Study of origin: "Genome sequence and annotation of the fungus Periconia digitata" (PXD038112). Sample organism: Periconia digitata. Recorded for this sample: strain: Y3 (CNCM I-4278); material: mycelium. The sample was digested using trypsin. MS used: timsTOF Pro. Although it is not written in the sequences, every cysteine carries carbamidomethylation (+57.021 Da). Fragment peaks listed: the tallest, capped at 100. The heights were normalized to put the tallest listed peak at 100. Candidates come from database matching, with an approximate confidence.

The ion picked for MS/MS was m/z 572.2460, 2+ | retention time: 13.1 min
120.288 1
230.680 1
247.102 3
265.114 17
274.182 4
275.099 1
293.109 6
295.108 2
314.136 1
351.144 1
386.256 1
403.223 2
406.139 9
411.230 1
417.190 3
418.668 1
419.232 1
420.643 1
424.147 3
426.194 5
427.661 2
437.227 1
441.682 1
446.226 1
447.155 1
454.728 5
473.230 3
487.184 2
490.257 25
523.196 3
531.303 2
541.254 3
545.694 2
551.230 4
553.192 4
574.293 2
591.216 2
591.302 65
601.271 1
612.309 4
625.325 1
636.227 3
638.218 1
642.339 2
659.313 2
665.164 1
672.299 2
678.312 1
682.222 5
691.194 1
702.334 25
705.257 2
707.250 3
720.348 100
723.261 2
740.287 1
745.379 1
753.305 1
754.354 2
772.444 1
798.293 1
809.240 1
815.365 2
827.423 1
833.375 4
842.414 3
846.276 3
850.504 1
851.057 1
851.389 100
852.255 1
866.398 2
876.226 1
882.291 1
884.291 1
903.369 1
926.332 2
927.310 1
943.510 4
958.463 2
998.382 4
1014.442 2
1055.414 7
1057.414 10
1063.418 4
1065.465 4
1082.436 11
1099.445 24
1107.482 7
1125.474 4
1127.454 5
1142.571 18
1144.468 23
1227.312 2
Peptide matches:
1) EYMETSEVR (prob. 0.99)
PTMs: none
Formula: C47H74N12O19S
Monoisotopic mass: 1142.4914 Da
Precursor error: -12.2 ppm
Intensity explained: 62%
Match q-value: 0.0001
Measured neutral mass: 1142.477 Da
Fragment assignments:
ion	m/z
a2	265.114
y2	274.182
b2-H2O	275.099
b2	293.109
int YM	295.108
y3	403.223
b3-H2O	406.139
y7-H2O^2	417.190
b3	424.147
y7^2	426.194
y4-NH3	473.230
y4	490.257
b4	553.192
y5	591.302
b5-H2O	636.227
y6-H2O	702.334
y6	720.348
b6-H2O	723.261
y7-H2O	833.375
y7	851.389
y8	1014.442